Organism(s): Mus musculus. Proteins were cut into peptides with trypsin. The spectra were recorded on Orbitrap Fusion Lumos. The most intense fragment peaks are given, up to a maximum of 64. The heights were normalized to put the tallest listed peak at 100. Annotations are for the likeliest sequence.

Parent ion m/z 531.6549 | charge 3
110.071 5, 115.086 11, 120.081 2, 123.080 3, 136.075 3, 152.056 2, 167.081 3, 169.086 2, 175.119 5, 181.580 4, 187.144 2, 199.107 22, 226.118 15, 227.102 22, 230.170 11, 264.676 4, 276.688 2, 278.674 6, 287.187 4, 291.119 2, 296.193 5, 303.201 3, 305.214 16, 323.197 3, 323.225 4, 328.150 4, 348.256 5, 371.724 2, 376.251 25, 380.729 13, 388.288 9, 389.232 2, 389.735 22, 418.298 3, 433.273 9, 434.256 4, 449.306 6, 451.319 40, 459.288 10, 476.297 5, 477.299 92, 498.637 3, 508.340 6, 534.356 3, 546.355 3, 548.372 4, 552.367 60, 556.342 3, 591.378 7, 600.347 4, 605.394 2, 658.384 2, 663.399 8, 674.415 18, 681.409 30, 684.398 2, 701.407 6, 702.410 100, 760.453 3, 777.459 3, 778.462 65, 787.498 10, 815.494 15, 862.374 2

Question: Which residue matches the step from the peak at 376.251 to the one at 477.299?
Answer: Peak-to-peak difference 101.048; matches threonine (T), residue mass 101.048.

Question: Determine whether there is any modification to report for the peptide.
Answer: Yes. On the peptide: a TMTpro tag on the N-terminus and a TMTpro tag on K9.

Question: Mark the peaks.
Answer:
199.11: int TP
226.12: int PQ
227.10: int PE
276.69: y_2^2
305.21: tag ion
328.15: int PET
348.26: a_1
376.25: b_1
380.73: y_4-18^2
389.74: y_4^2
449.31: a_2
451.32: y_1
459.29: b_2-18
477.30: b_2
534.36: y_2-18
546.36: a_3
552.37: y_2
556.34: b_3-18
600.35: y_8-18^2
663.40: y_3-18
674.42: a_4
681.41: y_3
684.40: b_4-18
702.41: b_4
760.45: y_4-18
778.46: y_4
787.50: a_5
815.49: b_5

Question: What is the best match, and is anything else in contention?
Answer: [TMTpro]-ATPQIPETK[TMTpro]
Confidence: 0.99

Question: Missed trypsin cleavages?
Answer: No site was missed.

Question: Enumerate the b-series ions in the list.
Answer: b1, b2, b4 and b5.